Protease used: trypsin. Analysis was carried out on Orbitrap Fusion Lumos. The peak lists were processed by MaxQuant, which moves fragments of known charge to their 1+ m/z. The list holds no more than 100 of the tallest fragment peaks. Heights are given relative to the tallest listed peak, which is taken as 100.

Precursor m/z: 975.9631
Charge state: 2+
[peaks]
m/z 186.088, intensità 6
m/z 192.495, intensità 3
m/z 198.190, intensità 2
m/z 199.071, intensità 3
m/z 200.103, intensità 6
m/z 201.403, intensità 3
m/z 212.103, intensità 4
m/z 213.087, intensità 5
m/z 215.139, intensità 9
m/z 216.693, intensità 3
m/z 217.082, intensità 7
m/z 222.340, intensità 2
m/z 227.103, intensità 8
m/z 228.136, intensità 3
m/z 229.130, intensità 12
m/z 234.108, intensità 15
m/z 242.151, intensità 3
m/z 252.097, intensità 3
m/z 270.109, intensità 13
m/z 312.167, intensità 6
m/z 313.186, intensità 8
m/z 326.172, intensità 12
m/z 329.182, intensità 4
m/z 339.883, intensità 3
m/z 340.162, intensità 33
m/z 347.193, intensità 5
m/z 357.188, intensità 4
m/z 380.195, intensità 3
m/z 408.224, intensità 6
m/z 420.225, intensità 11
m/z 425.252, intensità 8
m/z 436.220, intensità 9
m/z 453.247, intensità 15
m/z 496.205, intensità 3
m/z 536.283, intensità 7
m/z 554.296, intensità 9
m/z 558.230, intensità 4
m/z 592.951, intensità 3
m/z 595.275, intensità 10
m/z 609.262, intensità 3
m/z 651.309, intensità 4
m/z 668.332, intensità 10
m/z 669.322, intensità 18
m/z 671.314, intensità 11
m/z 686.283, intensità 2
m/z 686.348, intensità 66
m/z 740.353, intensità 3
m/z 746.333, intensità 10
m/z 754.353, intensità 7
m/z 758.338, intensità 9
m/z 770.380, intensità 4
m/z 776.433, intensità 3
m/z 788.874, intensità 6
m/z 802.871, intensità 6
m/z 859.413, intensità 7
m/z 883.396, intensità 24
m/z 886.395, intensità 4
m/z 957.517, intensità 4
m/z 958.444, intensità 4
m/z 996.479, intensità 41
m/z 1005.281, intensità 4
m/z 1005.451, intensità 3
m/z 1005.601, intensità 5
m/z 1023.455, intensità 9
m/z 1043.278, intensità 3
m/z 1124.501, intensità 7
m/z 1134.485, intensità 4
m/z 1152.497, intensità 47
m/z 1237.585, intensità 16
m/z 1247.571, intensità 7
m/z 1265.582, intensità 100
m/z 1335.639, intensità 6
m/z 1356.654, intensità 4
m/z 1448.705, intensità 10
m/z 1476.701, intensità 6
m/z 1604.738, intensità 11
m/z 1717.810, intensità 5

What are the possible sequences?
GPDPEVYQHEIPGGQLTN
Reliability: secure
Next best: none

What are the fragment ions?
[(186.088, "int GQ"), (212.103, "int PGG"), (213.087, "int PD"), (215.139, "int LT"), (217.082, "y2-NH3"), (227.103, "int PE"), (234.108, "y2"), (242.151, "int QL"), (252.097, "b3-H2O"), (270.109, "b3"), (326.172, "int PEV"), (329.182, "y3-H2O"), (340.162, "int PGGQ"), (347.193, "y3"), (380.195, "int HEI"), (453.247, "int PGGQL"), (496.205, "b5"), (554.296, "int PGGQLT"), (558.230, "int YQHE"), (595.275, "b6"), (668.332, "y7-H2O"), (669.322, "y7-NH3"), (686.348, "y7"), (754.353, "int PEVYQH"), (758.338, "b7"), (802.871, "b15^2+"), (859.413, "b16^2+"), (886.395, "b8"), (1005.451, "b9-H2O"), (1023.455, "b9"), (1124.501, "a10"), (1134.485, "b10-H2O"), (1152.497, "b10"), (1237.585, "a11"), (1247.571, "b11-H2O"), (1265.582, "b11"), (1356.654, "y12"), (1604.738, "b15"), (1717.810, "b16")]

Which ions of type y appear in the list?
y2, y3, y7 and y12.

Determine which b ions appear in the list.
b3, b5, b6, b7, b8, b9, b10, b11, b15 and b16.

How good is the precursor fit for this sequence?
By calculation the m/z is 975.9632, which means an error of -0.1 ppm.